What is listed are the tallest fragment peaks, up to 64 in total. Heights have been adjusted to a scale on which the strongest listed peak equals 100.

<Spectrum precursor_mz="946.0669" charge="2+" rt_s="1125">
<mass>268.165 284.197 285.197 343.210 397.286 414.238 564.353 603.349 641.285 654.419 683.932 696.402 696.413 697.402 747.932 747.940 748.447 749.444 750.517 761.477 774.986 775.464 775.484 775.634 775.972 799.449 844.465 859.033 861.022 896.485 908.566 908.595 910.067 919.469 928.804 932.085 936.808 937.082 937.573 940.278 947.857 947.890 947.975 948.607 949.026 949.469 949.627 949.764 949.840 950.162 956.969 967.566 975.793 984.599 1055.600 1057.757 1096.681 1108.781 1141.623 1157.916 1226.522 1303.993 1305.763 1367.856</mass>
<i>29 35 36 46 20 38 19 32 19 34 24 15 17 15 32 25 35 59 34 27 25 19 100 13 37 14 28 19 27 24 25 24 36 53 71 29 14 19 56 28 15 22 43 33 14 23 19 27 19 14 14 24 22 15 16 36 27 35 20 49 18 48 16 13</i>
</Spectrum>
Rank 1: AVLLPKKSSATVGPKAPAVG
P(correct): 90%
Could also be: n/a
Modifications: none; Molecular formula: C86H151N23O24; Calculated mass: 1890.1302 Da; Mass error: -5.8 ppm; Share of listed intensity explained: 25%; Cleavages seen: 11 of 19; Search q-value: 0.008; From protein: Histone H2AX (H2ax, P27661); Organism: Mus musculus
Assigned peaks: {"268.165": "internal PAV", "284.197": "b3", "397.286": "b4", "414.238": "y5", "564.353": "internal PKAPAV", "696.402": "y8", "747.932": "y16^2+", "750.517": "b7", "774.986": "b16^2+", "859.033": "b18^2+", "861.022": "y18^2+", "908.566": "b19^2+", "937.082": "precursor-H2O^2+", "937.573": "precursor-NH3^2+", "967.566": "y11", "1096.681": "b11", "1141.623": "y13"}

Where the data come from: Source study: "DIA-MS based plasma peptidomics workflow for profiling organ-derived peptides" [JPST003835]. The origin of the sample is Mus musculus. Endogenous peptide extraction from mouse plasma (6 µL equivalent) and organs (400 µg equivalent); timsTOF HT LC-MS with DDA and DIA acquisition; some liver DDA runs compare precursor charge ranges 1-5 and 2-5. Conditions of this sample: material: liver; extract: endogenous peptide extract. These peptides were analyzed without prior protease digestion. The instrument in this experiment was timsTOF HT.